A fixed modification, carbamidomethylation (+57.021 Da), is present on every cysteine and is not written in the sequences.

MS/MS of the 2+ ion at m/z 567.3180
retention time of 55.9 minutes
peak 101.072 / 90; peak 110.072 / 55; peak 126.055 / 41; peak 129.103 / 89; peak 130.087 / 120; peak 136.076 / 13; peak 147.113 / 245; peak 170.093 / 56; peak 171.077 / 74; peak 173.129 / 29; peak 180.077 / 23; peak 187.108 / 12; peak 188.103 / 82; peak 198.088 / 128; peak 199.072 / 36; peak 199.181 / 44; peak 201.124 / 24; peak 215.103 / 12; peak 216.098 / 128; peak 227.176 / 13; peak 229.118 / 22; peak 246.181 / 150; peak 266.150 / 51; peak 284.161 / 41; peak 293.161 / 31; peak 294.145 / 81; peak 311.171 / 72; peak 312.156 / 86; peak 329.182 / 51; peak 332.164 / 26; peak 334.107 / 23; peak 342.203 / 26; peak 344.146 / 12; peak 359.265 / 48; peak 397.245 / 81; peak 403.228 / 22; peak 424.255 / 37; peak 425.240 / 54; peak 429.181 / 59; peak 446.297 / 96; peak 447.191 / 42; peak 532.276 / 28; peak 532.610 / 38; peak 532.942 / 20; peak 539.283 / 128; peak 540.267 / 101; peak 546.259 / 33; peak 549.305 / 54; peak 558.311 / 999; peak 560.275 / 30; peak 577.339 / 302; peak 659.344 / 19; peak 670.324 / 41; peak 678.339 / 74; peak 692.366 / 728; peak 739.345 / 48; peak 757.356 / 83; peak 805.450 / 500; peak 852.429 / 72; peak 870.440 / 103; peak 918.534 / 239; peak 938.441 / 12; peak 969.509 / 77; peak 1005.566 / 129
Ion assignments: 147.113 y1 +K; 246.181 y2 +V; 359.265 y3 +L; 446.297 y4 +S; 577.339 y5 +M; 692.366 y6 +D; 805.450 y7 +L; 403.228 y7++; 918.534 y8 +L; 1005.566 y9 +S; 216.098 b2 +QS; 329.182 b3 +L; 129.103 y1-H2O; 130.087 y1-NH3; 198.088 b2-H2O; 199.072 b2-NH3; 311.171 b3-H2O; 312.156 b3-NH3; 424.255 b4-H2O; 425.240 b4-NH3; 539.283 b5-H2O; 540.267 b5-NH3; 670.324 b6-H2O; 757.356 b7-H2O; 870.440 b8-H2O; 969.509 b9-H2O; 101.072 a1; 188.103 a2; 558.311 precursor-H2O++; 173.129 int(SL-CO); 199.181 int(LL-CO); 201.124 int(SL); 227.176 int(LL); 229.118 int(LD); 332.164 int(MSL); 334.107 int(DMS); 342.203 int(LLD); 447.191 int(LDMS)
Peptide candidates:
1. QSLLDMSLVK, very strong
PTMs: none
Elemental formula: C49H88N12O16S
Calculated mass: 1132.6162 Da
Explained intensity: 83%
Source protein: Cell division cycle-associated protein 4 (CDCA4, Q9BXL8)
Species: Homo sapiens
Measured neutral mass: 1132.621 Da
Order taken from the database: none

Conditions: Origin (species): Homo sapiens. Conditions of this sample: strain: U2OS; material: cells; method: Q Exactive HF; fraction: F4. The peptides result from digestion with trypsin. Fragmentation used: HCD.